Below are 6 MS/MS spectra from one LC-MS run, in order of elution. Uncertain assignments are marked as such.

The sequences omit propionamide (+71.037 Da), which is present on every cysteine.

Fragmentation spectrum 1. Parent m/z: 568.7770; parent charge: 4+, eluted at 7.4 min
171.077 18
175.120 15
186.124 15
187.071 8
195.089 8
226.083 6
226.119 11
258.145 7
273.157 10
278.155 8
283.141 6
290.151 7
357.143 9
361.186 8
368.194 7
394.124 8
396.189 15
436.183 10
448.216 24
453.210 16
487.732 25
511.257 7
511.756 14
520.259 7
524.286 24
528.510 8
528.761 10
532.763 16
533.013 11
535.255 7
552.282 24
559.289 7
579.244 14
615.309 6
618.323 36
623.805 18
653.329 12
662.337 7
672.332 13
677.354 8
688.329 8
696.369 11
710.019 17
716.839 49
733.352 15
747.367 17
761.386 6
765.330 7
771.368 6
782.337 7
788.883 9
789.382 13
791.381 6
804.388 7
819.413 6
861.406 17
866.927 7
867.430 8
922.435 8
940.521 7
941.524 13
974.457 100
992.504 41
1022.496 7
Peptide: no confident match

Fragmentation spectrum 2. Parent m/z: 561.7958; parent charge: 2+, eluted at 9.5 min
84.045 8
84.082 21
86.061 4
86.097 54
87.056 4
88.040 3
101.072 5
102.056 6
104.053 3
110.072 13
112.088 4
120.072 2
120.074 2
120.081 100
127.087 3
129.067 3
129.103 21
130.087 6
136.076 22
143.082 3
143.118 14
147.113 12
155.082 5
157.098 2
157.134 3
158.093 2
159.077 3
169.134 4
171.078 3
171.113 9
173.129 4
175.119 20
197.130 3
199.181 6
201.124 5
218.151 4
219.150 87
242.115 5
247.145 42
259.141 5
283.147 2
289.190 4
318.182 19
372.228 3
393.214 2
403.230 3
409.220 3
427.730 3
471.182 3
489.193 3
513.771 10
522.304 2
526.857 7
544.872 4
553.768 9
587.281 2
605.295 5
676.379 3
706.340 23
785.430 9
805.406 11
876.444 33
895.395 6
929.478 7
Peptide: FVAVTS(fo)SNAAK
Certainty: possible
Lower-ranked matches: FVAVTSS(fo)NAAK - possible
Positional isomers that this scan does not fully resolve.
From protein: Dihydropyrimidinase-related protein 5 (DPYSL5, Q9BPU6) | Location: 373-383
Identified fragments for the leading candidate: 84.082 -> immonium K-NH3; 87.056 -> immonium N; 120.081 -> immonium F; 129.103 -> y1-H2O; 130.087 -> y1-NH3; 143.082 -> int. AA; 143.118 -> int. VA-CO; 147.113 -> y1; 171.113 -> int. VA; 201.124 -> y2-NH3; 218.151 -> y2; 219.150 -> a2; 247.145 -> b2; 289.190 -> y3; 318.182 -> b3; 403.230 -> y4; 587.281 -> y6-H2O; 605.295 -> y6; 706.340 -> y7; 805.406 -> y8; 876.444 -> y9

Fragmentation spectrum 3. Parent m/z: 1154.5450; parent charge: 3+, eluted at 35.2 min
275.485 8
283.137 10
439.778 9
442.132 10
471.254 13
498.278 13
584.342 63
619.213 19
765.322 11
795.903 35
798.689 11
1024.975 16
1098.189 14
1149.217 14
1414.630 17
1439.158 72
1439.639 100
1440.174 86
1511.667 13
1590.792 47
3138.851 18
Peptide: AVGDKLPECEADDGCPKPPEIAHGYVEHSVR with an M+1 precursor
Certainty: possible
Identified fragments: 471.254 -> b5; 498.278 -> y4; 584.342 -> b6; 795.903 -> y14++; 1414.630 -> b13; 1439.158 -> y25++; 1590.792 -> y14

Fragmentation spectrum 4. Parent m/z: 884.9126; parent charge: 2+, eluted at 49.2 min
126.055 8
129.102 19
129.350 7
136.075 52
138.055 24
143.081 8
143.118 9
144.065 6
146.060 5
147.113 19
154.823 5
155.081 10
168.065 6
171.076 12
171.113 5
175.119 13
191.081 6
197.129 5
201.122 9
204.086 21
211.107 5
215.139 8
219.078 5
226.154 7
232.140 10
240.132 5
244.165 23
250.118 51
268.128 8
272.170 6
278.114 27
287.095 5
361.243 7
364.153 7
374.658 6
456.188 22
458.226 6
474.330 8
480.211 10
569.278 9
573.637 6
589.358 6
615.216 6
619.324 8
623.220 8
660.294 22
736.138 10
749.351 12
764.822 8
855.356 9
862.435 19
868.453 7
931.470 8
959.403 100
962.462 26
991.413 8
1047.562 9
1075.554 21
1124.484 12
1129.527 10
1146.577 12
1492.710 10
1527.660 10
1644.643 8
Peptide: NYTDEAIET(fo)DDLTIK
Certainty: probable
Cleavages seen: 8 of 14 | From protein: Proteasome subunit alpha type-7 (PSMA7, O14818) | Location: 175-189
Identified fragments: 129.102 -> y1-H2O; 136.075 -> immonium Y; 147.113 -> y1; 250.118 -> a2; 278.114 -> b2; 361.243 -> y3; 474.330 -> y4; 589.358 -> y5; 623.220 -> b5; 962.462 -> y8; 1075.554 -> y9; 1146.577 -> y10

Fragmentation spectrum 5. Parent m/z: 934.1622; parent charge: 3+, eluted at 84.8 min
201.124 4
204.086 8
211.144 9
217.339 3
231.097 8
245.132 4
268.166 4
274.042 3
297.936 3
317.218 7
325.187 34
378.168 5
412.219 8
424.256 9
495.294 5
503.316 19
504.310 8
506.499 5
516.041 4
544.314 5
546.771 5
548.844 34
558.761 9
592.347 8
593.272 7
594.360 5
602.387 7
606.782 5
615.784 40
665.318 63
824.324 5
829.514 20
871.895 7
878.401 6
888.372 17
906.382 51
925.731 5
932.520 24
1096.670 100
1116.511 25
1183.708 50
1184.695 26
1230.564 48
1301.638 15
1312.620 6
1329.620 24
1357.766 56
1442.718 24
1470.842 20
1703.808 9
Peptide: SDTQ(deam)RDTTPLNVLCSPGIQVVSVGIK with an M+1 precursor
Certainty: probable
Cleavages seen: 11 of 25 | From protein: Collagen alpha-1(VI) chain (COL6A1, P12109) | Location: 732-757
Identified fragments: 211.144 -> int. PL; 231.097 -> int. TQ(deam); 268.166 -> int. PGI; 317.218 -> y3; 325.187 -> int. PLN; 424.256 -> int. PLNV; 495.294 -> int. PGIQV; 503.316 -> y5; 548.844 -> y11++; 558.761 -> b10++; 592.347 -> y12++; 594.360 -> int. PGIQVV; 602.387 -> y6; 606.782 -> b11-H2O++; 615.784 -> b11++; 665.318 -> b12++; 829.514 -> y8; 888.372 -> b8-H2O; 906.382 -> b8; 1096.670 -> y11; 1116.511 -> b10; 1183.708 -> y12; 1230.564 -> b11; 1301.638 -> a12; 1312.620 -> b12-NH3; 1329.620 -> b12; 1357.766 -> y13; 1442.718 -> b13; 1470.842 -> y14; 1703.808 -> b15

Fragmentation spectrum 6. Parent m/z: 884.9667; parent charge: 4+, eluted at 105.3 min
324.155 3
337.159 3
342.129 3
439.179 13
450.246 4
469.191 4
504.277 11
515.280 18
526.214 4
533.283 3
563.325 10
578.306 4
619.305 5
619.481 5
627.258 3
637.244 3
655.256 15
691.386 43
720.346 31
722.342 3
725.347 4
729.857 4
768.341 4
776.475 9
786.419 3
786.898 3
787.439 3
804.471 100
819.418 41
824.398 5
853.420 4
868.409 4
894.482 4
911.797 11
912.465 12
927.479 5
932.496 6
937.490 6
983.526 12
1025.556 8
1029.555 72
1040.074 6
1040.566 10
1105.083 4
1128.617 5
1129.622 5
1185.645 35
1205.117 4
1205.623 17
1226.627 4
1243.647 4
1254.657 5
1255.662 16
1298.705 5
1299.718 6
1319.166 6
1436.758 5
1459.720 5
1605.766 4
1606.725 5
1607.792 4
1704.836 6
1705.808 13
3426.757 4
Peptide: LIQHAQIPPEDSEIITNMAHLGVPIVTDS(fo)TLR
Certainty: unlikely
Lower-ranked matches: LIQHAQIPPEDSEIITNMAHLGVPIVTDST(fo)LR - unlikely
Positional isomers that this scan does not fully resolve.
Identified fragments for the leading candidate: 324.155 -> int. PPE; 337.159 -> int. QHA; 342.129 -> int. PED; 439.179 -> int. PPED; 450.246 -> int. IQHA; 504.277 -> y4; 515.280 -> y9++; 526.214 -> int. PPEDS; 563.325 -> b5; 619.305 -> y5; 655.256 -> int. PPEDSE; 691.386 -> b6; 720.346 -> y6; 729.857 -> b13++; 776.475 -> a7; 786.419 -> b14++; 787.439 -> b7-NH3; 804.471 -> b7; 819.418 -> y7; 911.797 -> y25+++; 932.496 -> y8; 983.526 -> y18++; 1029.555 -> y9; 1040.074 -> y19++; 1128.617 -> y10; 1129.622 -> y10 13C; 1185.645 -> y11; 1205.117 -> b22++; 1205.623 -> y22++; 1254.657 -> b23++

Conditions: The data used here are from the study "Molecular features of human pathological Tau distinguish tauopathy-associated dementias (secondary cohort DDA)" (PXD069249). Derived from Homo sapiens. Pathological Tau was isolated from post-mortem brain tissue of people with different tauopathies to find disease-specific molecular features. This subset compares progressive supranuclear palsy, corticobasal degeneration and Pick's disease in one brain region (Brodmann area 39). Recorded for this sample: material: brain tissue, Brodmann area 39; extract: sarkosyl-insoluble fraction; clinical group: progressive supranuclear palsy. The protease here was trypsin. These are HCD spectra acquired on Q Exactive HF.